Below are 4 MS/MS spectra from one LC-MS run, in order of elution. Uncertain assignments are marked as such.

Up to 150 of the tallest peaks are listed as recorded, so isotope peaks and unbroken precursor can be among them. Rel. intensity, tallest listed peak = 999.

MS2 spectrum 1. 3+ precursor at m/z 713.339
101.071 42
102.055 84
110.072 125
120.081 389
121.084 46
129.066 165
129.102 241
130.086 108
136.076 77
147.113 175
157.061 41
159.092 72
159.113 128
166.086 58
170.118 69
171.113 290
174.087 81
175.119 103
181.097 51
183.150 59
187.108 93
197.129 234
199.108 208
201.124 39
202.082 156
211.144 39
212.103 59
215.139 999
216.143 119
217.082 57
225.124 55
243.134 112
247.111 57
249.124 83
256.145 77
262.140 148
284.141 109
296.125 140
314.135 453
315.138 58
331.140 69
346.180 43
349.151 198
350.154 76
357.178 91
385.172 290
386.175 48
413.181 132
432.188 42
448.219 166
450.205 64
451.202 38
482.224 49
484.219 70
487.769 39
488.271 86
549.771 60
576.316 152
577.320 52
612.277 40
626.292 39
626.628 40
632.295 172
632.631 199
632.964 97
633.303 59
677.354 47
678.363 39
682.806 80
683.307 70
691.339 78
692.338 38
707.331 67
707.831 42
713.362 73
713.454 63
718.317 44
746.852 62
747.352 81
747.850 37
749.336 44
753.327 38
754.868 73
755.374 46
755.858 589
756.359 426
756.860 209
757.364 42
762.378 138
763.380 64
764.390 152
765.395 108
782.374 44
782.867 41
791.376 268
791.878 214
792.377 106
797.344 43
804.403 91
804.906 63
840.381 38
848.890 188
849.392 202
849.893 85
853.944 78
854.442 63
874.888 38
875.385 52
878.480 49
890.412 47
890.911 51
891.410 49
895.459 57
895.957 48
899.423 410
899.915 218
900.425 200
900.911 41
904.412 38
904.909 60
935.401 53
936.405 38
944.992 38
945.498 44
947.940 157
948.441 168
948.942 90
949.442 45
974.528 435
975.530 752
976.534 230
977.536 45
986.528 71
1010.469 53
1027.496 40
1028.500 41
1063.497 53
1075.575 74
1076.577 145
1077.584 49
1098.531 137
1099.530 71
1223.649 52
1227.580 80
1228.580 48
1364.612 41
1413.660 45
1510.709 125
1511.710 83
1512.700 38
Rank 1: EIPTDAPWEAQHADKWDK via the M+1 peak - 0.90
Calculated mass: 2135.9912 Da | Residues whose order the peaks leave open: E1-I2, P3-T4, Q11-H12
Fragment ions: 215.139 [a2+], 755.858 [y12++], 314.135 [int(PTD)], 756.359 [y12++ 13C], 385.172 [int(PTDA)], 791.376 [y13++], 129.102 [y1-H2O+], 791.878 [y13++ 13C], 756.860 [y12++ 13C2], 849.392 [y14++ 13C], 632.631 [y16+++ 13C], 848.890 [y14++], 147.113 [y1+], 632.295 [y16+++], 948.441 [y16++ 13C], 448.219 [y3+], 947.940 [y16++], 576.316 [y4+], 262.140 [y2+], 296.125 [int(PTD-H2O)], 762.378 [y6+], 1098.531 [y9+], 413.181 [int(PWE)], 110.072 [immonium H], 1510.709 [y12+], 216.143 [a2+ 13C], 243.134 [b2+], 130.086 [y1-NH3+], 792.377 [y13++ 13C2], 632.964 [y16+++ 13C2], 948.942 [y16++ 13C2], 849.893 [y14++ 13C2], 102.055 [a1+], 1511.710 [y12+ 13C], 747.352 [y12-NH3++], 1227.580 [y10+], 691.339 [y5+], 159.092 [immonium W], 1099.530 [y9+ 13C], 484.219 [int(APWE)], 707.331 [y11++], 763.380 [y6+ 13C], 746.852 [y12-H2O++], 549.771 [y9++], 633.303 [y16+++ 13C3], 315.138 [int(PTD) 13C], 225.124 [b2-H2O+], 1010.469 [y8-NH3+], 577.320 [y4+ 13C], 890.911 [y15-H2O++ 13C], 482.224 [int(PTDAP)], 891.410 [y15-H2O++ 13C2], 1228.580 [y10+ 13C], 386.175 [int(PTDA) 13C], 890.412 [y15-H2O++], 1413.660 [y11+], 949.442 [y16++ 13C3], 749.336 [int(PWEAQH)], 782.374 [y13-H2O++], 757.364 [y12++ 13C3], 101.071 [immonium Q], 707.831 [y11++ 13C], 1028.500 [y8+ 13C], 1027.496 [y8+], 612.277 [int(PWEAQ)], 692.338 [y5+ 13C], 840.381 [y14-NH3++], 747.850 [y12-NH3++ 13C]

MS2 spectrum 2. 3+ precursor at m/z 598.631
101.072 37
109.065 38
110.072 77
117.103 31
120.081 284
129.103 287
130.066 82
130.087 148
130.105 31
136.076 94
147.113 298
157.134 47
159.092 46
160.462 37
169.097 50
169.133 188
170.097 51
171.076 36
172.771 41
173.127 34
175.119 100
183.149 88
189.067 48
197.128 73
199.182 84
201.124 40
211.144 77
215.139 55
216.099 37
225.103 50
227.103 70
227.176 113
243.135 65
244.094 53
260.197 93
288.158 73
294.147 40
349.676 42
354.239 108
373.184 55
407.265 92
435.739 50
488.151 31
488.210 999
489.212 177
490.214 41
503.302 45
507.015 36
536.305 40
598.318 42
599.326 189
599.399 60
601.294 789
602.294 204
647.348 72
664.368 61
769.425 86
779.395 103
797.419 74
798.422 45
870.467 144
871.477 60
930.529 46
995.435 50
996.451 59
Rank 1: no reliable match

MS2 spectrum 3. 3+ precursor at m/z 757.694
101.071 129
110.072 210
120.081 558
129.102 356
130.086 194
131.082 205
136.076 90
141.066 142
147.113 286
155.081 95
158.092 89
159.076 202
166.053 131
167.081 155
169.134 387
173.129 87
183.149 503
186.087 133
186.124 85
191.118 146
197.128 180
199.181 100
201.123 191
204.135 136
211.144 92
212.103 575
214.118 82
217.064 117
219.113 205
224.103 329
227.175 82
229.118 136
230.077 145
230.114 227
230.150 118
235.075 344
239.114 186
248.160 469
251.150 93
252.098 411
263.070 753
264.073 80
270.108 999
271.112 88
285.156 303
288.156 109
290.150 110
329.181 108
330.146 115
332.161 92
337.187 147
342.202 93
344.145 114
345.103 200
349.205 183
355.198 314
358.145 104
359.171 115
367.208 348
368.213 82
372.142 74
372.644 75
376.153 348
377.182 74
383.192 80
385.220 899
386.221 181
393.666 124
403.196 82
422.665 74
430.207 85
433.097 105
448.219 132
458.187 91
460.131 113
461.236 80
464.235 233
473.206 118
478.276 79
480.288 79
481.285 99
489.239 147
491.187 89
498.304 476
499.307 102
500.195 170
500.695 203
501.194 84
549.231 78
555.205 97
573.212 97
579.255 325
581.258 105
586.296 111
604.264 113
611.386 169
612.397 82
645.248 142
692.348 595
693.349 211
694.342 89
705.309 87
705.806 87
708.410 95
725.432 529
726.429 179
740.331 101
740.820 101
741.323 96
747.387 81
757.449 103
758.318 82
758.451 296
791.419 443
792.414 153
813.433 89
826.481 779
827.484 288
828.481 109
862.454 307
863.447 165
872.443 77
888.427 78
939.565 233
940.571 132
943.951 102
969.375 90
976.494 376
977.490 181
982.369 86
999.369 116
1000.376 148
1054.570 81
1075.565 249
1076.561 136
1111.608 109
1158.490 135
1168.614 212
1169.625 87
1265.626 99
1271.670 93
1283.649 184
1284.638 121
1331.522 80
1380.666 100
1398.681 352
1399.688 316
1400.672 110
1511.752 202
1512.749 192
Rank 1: none found

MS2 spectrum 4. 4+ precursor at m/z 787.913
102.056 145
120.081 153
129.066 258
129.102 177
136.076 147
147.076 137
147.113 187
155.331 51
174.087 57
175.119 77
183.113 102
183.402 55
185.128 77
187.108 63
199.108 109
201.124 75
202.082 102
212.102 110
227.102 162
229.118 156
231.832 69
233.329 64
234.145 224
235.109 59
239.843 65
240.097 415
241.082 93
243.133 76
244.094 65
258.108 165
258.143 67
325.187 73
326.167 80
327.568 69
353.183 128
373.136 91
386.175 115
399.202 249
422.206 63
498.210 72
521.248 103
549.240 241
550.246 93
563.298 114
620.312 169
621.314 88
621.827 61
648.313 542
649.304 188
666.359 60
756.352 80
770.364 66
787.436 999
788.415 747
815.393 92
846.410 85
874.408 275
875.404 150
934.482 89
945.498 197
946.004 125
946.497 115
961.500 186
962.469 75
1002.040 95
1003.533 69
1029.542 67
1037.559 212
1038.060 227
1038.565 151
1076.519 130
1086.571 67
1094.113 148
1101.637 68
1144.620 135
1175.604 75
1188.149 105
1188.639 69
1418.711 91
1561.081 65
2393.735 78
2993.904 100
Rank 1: EQLDSSNSTIAILQTEKDKLELEITDSK - 0.90
Calculated mass: 3147.6034 Da | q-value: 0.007 | Protein: General vesicular transport factor p115 (USO1, O60763) | Position in protein: 876-903 | Residues whose order the peaks leave open: E1-Q2, L3-N7, L13-L20, E21-E23, I24-D26
Fragment ions: 240.097 [b2-H2O+], 1038.060 [y18++ 13C], 234.145 [y2+], 1037.559 [y18++], 945.498 [y16++], 147.113 [y1+], 129.102 [y1-H2O+], 258.108 [b2+], 1038.565 [y18++ 13C2], 1094.113 [y19++], 102.056 [a1+], 1144.620 [y20++], 353.183 [b3-H2O+], 946.004 [y16++ 13C], 563.298 [y5+], 1188.149 [y21++], 1002.040 [y17++], 241.082 [b2-NH3+], 934.482 [y8+], 1029.542 [y9-H2O+]

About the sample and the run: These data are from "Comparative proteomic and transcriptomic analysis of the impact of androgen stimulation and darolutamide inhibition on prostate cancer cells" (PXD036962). Sample: Homo sapiens. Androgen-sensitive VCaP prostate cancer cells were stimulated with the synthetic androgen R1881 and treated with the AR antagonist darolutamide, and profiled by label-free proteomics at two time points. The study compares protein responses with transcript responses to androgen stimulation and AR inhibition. Recorded for this sample: strain: VCaP; material: prostate cancer cell line. Digestion: trypsin. How were the spectra acquired? On Q Exactive Plus, using HCD.